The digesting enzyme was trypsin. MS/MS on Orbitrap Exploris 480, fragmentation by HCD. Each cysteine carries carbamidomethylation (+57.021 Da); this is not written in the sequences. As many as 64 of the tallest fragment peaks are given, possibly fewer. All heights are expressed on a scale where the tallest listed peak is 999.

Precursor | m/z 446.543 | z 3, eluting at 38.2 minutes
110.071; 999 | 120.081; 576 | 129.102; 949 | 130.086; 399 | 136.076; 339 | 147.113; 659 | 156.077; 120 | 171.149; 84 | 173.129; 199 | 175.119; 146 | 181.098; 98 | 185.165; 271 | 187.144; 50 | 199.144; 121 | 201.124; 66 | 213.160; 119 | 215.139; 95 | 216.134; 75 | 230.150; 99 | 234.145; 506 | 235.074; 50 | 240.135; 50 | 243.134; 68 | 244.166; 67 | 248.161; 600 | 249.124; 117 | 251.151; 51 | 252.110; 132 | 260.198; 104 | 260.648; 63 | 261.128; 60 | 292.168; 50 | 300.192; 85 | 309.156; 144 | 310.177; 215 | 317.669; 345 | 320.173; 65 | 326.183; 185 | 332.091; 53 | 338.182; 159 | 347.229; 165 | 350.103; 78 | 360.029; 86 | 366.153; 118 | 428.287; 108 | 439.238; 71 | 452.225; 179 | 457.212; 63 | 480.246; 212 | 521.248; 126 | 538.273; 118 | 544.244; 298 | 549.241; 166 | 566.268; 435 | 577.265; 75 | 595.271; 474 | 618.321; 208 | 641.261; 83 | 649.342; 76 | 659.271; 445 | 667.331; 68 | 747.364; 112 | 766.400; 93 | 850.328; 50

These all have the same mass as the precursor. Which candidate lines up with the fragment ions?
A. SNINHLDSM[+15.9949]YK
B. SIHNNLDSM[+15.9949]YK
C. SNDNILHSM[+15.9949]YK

Which one? B, SIHNNLDSM[+15.9949]YK. A count of matched b and y ions gives 6 for A, 9 for B and 4 for C.

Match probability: 0.99
Fragment ions: 110.071: H immonium, 129.102: y1-H2O, 147.113: y1, 595.271: y5-CH4SO, 659.271: y5, 566.268: b5, 130.086: y1-NH3, 136.076: Y immonium, 544.244: y4, 310.177: y2, 480.246: y4-CH4SO, 173.129: a2, 452.225: b4, 549.241: b5-NH3, 338.182: b3, 538.273: a5, 366.153: internal-HNN, 641.261: y5-H2O, 350.103: internal-DSM[+15.9949], 201.124: b2, 320.173: b3-H2O, 457.212: y3, 332.091: internal-DSM[+15.9949]-H2O, 292.168: y2-H2O